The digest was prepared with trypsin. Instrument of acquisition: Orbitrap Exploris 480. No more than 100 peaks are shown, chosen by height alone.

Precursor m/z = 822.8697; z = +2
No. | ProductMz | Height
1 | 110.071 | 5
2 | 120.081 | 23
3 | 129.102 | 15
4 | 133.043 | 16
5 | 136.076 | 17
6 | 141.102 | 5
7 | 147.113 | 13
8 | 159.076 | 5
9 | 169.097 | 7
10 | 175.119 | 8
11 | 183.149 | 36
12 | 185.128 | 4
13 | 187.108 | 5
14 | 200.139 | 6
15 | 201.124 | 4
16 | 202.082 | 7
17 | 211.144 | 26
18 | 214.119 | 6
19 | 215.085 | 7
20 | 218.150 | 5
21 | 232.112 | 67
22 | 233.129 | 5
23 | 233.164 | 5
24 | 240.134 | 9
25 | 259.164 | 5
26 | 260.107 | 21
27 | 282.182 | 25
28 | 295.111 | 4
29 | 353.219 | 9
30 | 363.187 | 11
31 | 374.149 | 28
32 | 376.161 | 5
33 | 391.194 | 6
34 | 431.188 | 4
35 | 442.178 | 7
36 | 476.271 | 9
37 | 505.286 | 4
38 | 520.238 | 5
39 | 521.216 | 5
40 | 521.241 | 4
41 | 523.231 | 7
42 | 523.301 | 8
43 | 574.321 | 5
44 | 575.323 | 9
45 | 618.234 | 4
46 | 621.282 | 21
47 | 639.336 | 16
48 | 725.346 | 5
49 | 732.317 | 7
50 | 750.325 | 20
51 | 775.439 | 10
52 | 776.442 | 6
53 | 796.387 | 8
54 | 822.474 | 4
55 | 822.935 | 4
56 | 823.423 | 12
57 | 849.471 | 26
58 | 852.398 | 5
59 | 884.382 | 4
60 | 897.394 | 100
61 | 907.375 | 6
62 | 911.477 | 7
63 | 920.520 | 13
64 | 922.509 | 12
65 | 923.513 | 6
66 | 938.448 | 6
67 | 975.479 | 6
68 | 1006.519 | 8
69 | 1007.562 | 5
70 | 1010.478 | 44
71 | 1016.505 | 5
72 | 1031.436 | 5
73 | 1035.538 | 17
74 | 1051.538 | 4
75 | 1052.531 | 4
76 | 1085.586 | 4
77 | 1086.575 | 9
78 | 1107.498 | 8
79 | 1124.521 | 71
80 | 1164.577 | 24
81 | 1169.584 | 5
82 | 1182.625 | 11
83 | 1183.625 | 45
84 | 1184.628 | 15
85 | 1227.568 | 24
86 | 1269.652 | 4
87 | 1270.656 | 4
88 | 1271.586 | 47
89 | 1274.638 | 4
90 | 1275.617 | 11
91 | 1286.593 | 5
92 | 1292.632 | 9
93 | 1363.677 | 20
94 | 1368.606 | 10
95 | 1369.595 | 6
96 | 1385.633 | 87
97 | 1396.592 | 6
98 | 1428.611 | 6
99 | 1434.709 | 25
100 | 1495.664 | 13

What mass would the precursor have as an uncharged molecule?
Neutral mass: 1643.725 Da; formula: (m/z − 1.00728) × 2.

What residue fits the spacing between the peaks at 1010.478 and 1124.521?
The peaks are 114.043 apart, matching asparagine (N) with residue mass 114.043.

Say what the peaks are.
175.119: y(1)+ +R
391.194: y(3)+ +ES
520.238: y(4)+ +E
621.282: y(5)+ +T
750.325: y(6)+ +E
897.394: y(7)+ +F
1010.478: y(8)+ +I
1124.521: y(9)+ +N
1271.586: y(10)+ +F
1385.633: y(11)+ +N
260.107: b(2)+ +C(cam)V
374.149: b(3)+ +N
521.216: b(4)+ +F
732.317: y(6)-H2O+
1368.606: y(11)-NH3+
618.234: b(5)-NH3+
1107.498: b(9)-H2O+
133.043: a(1)+
232.112: a(2)+
214.119: int(VN)
376.161: int(NFN)
120.081: F immonium

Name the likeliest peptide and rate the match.
C(cam)VNFNIFETEESR, 0.99